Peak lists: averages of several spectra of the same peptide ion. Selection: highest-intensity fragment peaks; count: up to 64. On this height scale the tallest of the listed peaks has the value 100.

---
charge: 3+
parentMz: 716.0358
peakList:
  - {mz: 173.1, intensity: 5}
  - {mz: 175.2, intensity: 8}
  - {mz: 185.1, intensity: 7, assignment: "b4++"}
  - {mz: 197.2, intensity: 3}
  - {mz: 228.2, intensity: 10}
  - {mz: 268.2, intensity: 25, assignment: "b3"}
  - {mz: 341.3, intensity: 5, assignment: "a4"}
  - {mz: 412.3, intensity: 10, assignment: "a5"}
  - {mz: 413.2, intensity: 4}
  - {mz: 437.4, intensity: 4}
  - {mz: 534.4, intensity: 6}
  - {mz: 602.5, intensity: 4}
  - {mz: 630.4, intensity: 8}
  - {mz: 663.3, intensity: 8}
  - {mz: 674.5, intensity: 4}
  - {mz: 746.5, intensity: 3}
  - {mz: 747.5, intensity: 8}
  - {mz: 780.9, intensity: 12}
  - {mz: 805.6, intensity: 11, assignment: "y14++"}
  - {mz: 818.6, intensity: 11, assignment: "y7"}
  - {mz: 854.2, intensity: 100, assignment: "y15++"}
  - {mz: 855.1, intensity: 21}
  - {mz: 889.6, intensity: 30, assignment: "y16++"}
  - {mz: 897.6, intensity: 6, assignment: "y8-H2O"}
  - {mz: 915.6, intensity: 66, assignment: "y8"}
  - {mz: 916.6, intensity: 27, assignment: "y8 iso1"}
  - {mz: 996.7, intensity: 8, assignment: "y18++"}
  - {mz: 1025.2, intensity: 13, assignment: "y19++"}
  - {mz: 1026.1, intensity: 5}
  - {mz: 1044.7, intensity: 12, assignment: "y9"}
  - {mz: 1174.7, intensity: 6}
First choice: PGLTAPSDYAEEPPRHPALK - 0.90
Modifications: none
Calculated monoisotopic mass: 2145.0855 Da
Backbone bonds with an ion: 9 of 19
Order not fixed by the main ion series: S7-E11, P14-K20

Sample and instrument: The sample analysed here came from Zea mays. Fragmented by HCD. The fragment scans are low resolution (about ±0.5 m/z).